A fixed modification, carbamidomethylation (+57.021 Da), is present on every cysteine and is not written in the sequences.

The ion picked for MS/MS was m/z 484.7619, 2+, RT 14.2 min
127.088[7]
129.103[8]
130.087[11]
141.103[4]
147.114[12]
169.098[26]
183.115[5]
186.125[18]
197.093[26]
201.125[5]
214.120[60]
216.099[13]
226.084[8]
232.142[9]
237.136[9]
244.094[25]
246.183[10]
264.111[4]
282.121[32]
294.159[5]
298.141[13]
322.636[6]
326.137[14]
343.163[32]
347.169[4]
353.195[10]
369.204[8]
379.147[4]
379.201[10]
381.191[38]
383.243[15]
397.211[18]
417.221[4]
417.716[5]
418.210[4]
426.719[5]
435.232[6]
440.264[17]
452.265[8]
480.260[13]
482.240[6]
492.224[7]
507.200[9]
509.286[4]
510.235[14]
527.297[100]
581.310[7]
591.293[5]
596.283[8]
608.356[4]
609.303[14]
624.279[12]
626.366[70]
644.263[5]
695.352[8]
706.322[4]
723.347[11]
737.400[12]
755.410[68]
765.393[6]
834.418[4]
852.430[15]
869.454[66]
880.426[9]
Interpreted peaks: 147.114 is y1 +K; 246.183 is y2 +V; 383.243 is y3 +H; 440.264 is y4 +G; 527.297 is y5 +S; 626.366 is y6 +V; 755.410 is y7 +E; 869.454 is y8 +N; 435.232 is y8 2+; 214.120 is b2 +VN; 343.163 is b3 +E; 723.347 is b7; 129.103 is y1-H2O; 130.087 is y1-NH3; 509.286 is y5-H2O; 608.356 is y6-H2O; 737.400 is y7-H2O; 369.204 is y7-H2O 2+; 852.430 is y8-NH3; 426.719 is y8-NH3 2+; 197.093 is b2-NH3; 326.137 is b3-NH3; 706.322 is b7-NH3; 186.125 is a2; 695.352 is a7; 216.099 is internal NE-CO; 226.084 is internal NE-H2O; 237.136 is internal HV; 244.094 is internal NE; 264.111 is internal SGH-H2O; 282.121 is internal SGH; 294.159 is internal GHV; 381.191 is internal VSGH
Candidate: VNEVSGHVK
ID confidence: 0.99
Molecular formula: C41H69N13O14; Monoisotopic mass: 967.5087 Da; Mass error: +0.6 ppm; Explained intensity: 74%; Taxon: Trichoplusia ni

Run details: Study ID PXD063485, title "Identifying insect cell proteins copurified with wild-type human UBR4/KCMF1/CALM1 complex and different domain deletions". The biological material was derived from Trichoplusia ni. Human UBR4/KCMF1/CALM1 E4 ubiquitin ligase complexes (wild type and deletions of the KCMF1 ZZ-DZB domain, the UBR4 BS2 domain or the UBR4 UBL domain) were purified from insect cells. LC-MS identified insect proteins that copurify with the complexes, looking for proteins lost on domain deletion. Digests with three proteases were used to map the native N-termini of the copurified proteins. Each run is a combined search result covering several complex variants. Sample conditions: strain: High Five cells; material: purified recombinant human UBR4/KCMF1/CALM1 complex with copurified insect proteins; extract: HisTrap affinity and size-exclusion purification. Proteins were digested with trypsin. Acquisition: HCD on Orbitrap Exploris 480.